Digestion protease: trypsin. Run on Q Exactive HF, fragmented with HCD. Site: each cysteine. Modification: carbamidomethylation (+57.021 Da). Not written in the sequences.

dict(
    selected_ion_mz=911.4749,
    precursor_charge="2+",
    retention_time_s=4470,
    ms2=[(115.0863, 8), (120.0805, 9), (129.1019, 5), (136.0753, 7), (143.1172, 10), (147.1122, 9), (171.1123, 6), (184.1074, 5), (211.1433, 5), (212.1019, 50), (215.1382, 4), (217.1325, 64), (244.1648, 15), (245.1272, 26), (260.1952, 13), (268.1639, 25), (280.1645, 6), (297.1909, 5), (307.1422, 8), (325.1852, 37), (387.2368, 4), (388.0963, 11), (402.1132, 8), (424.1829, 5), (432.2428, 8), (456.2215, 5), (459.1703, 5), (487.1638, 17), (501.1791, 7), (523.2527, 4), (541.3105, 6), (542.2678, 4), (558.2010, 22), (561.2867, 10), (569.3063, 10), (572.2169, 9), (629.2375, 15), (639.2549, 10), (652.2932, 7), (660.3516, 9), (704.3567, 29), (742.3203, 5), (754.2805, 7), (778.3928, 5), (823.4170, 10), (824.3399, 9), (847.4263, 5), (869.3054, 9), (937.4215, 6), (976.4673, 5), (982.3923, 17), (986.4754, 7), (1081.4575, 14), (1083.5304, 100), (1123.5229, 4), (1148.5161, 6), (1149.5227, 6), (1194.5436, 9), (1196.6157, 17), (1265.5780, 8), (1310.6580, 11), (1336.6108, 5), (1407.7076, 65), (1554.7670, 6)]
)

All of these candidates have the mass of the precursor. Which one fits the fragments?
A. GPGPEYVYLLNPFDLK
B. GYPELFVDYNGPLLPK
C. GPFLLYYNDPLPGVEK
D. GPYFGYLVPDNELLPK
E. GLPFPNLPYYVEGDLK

Choice E (GLPFPNLPYYVEGDLK). Totals of matched b and y ions: 4 for A, 2 for B, 5 for C, 2 for D and 16 for E.

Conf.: near certain
Fragment matches: immonium F 120.0805, y1-H2O+ 129.1019, immonium Y 136.0753, a2+ 143.1172, y1+ 147.1122, b2+ 171.1123, internal PN-CO 184.1074, internal LP 211.1433, internal PN 212.1019, internal PF-CO 217.1325, internal PF 245.1272, y2+ 260.1952, b3+ 268.1639, internal PNL 325.1852, internal PYY 424.1829, y4+ 432.2428, internal PFPN 456.2215, internal PYYV 523.2527, y9++ 542.2678, y5+ 561.2867, internal PFPNL 569.3063, internal PYYVE 652.2932, y6+ 660.3516, y12++ 704.3567, y7+ 823.4170, y8+ 986.4754, y9+ 1083.5304, y10+ 1196.6157, y11+ 1310.6580, y12+ 1407.7076, y13+ 1554.7670